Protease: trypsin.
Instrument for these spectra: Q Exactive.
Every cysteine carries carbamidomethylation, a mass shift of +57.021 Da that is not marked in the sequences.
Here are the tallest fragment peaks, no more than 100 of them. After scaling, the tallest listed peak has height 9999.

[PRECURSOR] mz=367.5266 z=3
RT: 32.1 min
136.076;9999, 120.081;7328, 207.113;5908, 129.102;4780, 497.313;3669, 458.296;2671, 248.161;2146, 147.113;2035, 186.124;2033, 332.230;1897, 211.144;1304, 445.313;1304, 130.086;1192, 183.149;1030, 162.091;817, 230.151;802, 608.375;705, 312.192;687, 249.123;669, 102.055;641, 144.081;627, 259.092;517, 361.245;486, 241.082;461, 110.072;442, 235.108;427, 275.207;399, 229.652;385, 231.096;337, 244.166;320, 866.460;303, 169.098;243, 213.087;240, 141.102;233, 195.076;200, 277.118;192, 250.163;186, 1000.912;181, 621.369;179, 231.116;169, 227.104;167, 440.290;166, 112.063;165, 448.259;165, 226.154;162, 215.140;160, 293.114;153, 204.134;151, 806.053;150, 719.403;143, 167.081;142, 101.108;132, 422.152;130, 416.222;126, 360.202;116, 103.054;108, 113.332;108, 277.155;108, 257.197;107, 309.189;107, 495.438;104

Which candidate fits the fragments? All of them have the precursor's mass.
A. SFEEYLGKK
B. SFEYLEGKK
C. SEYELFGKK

A (SFEEYLGKK).

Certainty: 0.99
Annotation: imm. K at 101.11, imm. E at 102.06, imm. F at 120.08, y1-18 at 129.10, y1-17 at 130.09, imm. Y at 136.08, y1 at 147.11, internal-GK at 186.12, a2 at 207.11, internal-EE-28 at 231.10, b2 at 235.11, internal-EE-18 at 241.08, internal-FE-28 at 249.12, y2-18 at 257.20, internal-EE at 259.09, y2 at 275.21, internal-FE at 277.12, internal-YL at 277.16, internal-EY at 293.11, y3 at 332.23, y6-18^2+ at 360.20, internal-EEY at 422.15, y4 at 445.31, y5 at 608.38, y6-18 at 719.40, y7 at 866.46